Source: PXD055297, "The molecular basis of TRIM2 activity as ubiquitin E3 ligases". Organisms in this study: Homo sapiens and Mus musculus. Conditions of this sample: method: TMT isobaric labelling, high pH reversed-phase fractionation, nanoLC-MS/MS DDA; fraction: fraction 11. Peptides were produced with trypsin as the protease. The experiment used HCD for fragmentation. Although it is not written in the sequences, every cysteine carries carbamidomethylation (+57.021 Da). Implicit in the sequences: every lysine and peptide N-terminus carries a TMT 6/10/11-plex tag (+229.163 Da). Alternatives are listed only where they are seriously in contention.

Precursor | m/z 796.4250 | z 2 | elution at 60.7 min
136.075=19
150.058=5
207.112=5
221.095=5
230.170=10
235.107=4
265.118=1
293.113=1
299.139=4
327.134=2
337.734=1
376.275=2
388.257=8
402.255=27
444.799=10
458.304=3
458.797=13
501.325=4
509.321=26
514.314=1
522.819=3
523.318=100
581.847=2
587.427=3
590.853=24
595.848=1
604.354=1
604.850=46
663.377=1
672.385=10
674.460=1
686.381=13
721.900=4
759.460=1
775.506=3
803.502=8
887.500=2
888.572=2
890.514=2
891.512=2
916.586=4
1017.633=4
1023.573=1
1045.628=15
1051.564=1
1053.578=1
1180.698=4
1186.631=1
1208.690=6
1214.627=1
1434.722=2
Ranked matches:
* KSEIEYYAM [99%]
Modified residues: only the fixed ones | Chemical formula: C67[13C]8H116N12[15N]2O21S | Matched intensity: 67% | Bonds covered: 8 of 8 | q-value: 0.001 | Cleavage: one end was not made by the enzyme | Residues the ladder does not order: none
Fragment matches:
mz,ion
523.318,b5++
604.850,b6++
136.075,imm(Y)
1045.628,b5
458.797,b4++
686.381,b7++
230.170,intact tag
803.502,b3
1208.690,b6
150.058,y1
207.112,internal-YA-CO
221.095,y2
299.139,internal-YY-CO
916.586,b4
235.107,internal-YA
1017.633,a5
721.900,b8++
1180.698,a6
587.427,b1
775.506,a3
327.134,internal-YY
595.848,b6-H2O++
674.460,b2
293.113,internal-EY
265.118,internal-EY-CO
514.314,b5-H2O++